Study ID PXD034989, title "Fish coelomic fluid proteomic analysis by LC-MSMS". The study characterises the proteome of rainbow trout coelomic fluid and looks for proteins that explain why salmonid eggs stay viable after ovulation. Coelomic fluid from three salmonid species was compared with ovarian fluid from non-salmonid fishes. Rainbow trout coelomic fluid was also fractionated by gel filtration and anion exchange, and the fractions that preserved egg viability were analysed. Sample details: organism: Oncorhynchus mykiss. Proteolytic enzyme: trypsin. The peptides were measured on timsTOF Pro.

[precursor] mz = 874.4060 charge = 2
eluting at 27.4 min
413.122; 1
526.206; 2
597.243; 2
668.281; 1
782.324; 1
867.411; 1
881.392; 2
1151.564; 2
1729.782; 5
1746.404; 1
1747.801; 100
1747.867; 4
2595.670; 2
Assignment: C(cam)HDLAANVAQFSC(cam)VR (0.90)
Formula: C72H114N24O23S2
Mass error: +2.5 ppm
Share of listed intensity explained: 90%
Backbone bonds with an ion: 6 of 14
Neutral mass: 1746.797 Da
Peak annotations:
1747.801: precursor+
1151.564: y10+
597.243: b5+
881.392: b8+
526.206: b4+
867.411: y7+
668.281: b6+
782.324: b7+
413.122: b3+